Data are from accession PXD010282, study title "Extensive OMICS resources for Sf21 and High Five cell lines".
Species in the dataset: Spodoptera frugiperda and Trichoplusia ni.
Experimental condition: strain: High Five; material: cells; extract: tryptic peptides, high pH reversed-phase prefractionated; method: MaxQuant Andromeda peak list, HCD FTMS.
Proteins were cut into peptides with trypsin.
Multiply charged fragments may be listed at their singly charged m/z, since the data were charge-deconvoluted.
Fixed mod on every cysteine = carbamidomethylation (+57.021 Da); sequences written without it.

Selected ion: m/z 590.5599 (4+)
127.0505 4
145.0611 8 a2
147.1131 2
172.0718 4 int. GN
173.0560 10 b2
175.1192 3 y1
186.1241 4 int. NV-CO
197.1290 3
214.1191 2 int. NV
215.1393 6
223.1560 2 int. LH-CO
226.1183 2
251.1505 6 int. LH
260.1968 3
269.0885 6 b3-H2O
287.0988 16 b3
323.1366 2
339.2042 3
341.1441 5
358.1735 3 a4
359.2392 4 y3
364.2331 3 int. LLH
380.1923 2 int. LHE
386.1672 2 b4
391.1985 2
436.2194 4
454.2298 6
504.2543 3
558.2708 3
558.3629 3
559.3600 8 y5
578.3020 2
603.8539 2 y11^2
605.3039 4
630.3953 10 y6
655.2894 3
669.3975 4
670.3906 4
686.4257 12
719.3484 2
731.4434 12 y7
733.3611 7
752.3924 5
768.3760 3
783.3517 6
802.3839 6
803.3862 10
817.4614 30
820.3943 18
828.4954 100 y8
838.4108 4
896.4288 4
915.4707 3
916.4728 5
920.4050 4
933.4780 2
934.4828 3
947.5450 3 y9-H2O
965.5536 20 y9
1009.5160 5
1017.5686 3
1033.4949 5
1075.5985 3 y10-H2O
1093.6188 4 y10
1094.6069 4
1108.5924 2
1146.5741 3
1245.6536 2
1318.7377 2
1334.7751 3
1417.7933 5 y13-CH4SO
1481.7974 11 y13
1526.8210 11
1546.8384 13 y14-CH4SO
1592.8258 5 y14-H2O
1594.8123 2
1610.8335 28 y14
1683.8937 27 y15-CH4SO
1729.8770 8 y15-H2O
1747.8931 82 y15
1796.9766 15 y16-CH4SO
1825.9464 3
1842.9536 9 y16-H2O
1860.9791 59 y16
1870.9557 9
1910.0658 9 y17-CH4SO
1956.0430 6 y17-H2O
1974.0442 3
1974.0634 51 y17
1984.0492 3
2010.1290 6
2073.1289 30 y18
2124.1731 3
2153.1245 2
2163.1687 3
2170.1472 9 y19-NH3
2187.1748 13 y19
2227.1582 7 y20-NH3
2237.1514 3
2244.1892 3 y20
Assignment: DGNVLLHEM(ox)QIQHPTASLIAR 99%
Chemical formula: C101H167N31O32S
Monoisotopic mass: 2358.2114 Da
Precursor error: -0.4 ppm
Share of listed intensity explained: 70%
Stretches of unproven order: M9-Q10, S17-L18, I19-A20